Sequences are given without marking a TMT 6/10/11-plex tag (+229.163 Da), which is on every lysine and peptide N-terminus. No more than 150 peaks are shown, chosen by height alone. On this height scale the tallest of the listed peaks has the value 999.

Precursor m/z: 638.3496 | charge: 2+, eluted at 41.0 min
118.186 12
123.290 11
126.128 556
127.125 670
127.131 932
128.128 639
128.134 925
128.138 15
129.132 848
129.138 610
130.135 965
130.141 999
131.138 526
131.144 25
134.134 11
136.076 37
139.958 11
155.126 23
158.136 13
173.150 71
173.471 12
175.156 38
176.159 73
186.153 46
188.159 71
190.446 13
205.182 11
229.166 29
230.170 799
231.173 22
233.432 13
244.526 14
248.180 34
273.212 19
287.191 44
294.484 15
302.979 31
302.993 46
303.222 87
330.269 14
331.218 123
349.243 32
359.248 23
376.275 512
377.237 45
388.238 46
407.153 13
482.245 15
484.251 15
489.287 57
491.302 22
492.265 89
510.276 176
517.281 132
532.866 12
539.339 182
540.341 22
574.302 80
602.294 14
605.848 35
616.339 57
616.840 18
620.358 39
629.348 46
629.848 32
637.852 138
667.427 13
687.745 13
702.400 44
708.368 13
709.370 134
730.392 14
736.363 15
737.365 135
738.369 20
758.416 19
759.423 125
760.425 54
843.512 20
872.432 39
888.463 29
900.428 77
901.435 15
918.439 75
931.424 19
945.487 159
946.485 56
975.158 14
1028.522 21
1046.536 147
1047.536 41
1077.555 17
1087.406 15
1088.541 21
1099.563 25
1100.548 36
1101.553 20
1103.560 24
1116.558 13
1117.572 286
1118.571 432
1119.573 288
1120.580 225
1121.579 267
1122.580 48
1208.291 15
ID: TGEGYYK, firm, 99%
Monoisotopic mass: 1274.6912 Da
Matched intensity: 75%
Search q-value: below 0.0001
Observed mass: 1274.685 Da
Residues the ladder does not order: none
Assigned peaks:
126.128	tag reporter
127.125	tag reporter
127.131	tag reporter
128.128	tag reporter
128.134	tag reporter
128.138	tag reporter
129.132	tag reporter
129.138	tag reporter
130.135	tag reporter
130.141	tag reporter
131.138	tag reporter
131.144	tag reporter
136.076	Y immonium
230.170	cleaved tag
231.173	cleaved tag isotope
303.222	a1+
331.218	b1+
359.248	y1-NH3+
376.275	y1+
388.238	b2+
407.153	int. GEGY
489.287	a3+
517.281	b3+
539.339	y2+
540.341	y2+ isotope
574.302	b4+
629.348	p-H2O++
629.848	p-H2O++ isotope
702.400	y3+
709.370	a5+
737.365	b5+
738.369	b5+ isotope
759.423	y4+
760.425	y4+ isotope
872.432	a6+
888.463	y5+
900.428	b6+
901.435	b6+ isotope
945.487	y6+
946.485	y6+ isotope

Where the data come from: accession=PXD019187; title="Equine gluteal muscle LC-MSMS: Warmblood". The biological source of the sample is Equus caballus. Conditions of this sample: strain: Warmblood; material: gluteus medius muscle; mixed groups: myofibrillar myopathy and control horses in one TMT10 set; extract: RIPA buffer protein extract, tryptic peptides. The proteins were cleaved with trypsin. Instrument for these spectra: Q Exactive HF.